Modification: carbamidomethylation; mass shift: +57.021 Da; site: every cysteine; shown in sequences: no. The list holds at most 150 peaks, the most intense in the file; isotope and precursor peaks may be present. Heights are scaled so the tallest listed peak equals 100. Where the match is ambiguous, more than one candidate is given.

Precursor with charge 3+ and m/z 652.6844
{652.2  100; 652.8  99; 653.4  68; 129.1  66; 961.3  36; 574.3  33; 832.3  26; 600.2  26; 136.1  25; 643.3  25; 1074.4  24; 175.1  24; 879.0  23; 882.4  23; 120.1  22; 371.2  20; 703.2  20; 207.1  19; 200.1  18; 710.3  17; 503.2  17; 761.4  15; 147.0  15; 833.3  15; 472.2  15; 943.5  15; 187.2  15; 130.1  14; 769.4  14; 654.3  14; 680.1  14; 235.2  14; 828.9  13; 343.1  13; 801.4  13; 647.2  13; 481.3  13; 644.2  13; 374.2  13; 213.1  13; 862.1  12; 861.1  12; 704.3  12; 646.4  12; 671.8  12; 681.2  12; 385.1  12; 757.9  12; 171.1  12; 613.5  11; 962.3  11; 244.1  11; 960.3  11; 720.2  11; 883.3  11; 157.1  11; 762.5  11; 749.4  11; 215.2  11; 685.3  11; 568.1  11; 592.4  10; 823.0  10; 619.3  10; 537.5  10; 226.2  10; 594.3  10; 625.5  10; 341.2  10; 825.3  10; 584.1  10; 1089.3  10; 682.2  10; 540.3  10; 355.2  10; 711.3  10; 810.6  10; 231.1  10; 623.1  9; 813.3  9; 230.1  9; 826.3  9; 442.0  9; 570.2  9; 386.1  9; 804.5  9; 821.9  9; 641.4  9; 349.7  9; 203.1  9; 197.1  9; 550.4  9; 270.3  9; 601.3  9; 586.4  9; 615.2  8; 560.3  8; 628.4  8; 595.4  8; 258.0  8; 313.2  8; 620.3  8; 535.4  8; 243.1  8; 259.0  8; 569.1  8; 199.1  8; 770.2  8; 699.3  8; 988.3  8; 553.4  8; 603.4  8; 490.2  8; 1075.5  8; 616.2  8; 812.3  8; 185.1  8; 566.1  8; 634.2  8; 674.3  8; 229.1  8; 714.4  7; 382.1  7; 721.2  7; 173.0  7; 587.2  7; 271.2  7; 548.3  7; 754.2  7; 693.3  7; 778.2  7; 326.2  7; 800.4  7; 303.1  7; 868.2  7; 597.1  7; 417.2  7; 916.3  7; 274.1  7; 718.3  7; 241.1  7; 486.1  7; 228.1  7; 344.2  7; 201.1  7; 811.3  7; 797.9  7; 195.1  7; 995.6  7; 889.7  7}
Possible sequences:
1. AKLEQQALLEEEAEAKR: almost certain
PTMs: none
Precursor mass error: -0.5 ppm
Intensity explained: 20%
Bonds covered: 14 of 16
Protein match: Eukaryotic translation initiation factor 3 subunit J (eIF3j, Q7K550)
Protein's organism: Drosophila melanogaster
Neutral mass: 1955.031 Da
Order not shown by the fragments: A1-K2, Q6-A7
Peak annotations: 961.3 [y8]; 574.3 [y5]; 832.3 [y7]; 1074.4 [y9]; 175.1 [y1]; 879.0 [y15(2+)]; 882.4 [b8]; 703.2 [y6]; 200.1 [b2]; 503.2 [y4]; 833.3 [y7 M+1]; 769.4 [b7]; 481.3 [y8(2+)]; 374.2 [y3]; 704.3 [y6 M+1]; 757.9 [y13(2+)]; 962.3 [y8 M+1]; 883.3 [b8 M+1]; 594.3 [y10(2+)]; 570.2 [b5]; 313.2 [b3]; 770.2 [b7 M+1]; 1075.5 [y9 M+1]; 303.1 [y2]; 995.6 [b9]

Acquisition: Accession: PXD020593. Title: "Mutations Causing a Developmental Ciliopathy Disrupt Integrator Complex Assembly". The study covers Drosophila melanogaster and Homo sapiens. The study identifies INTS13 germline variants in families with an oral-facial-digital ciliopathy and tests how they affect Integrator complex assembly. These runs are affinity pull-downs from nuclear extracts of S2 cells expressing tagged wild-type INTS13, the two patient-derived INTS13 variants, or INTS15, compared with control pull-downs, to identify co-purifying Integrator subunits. Conditions of this sample: strain: S2. The protein sample was treated with trypsin for digestion. The peptides were measured on Orbitrap Fusion. Low-resolution MS/MS; allow 0.5 m/z on fragment masses.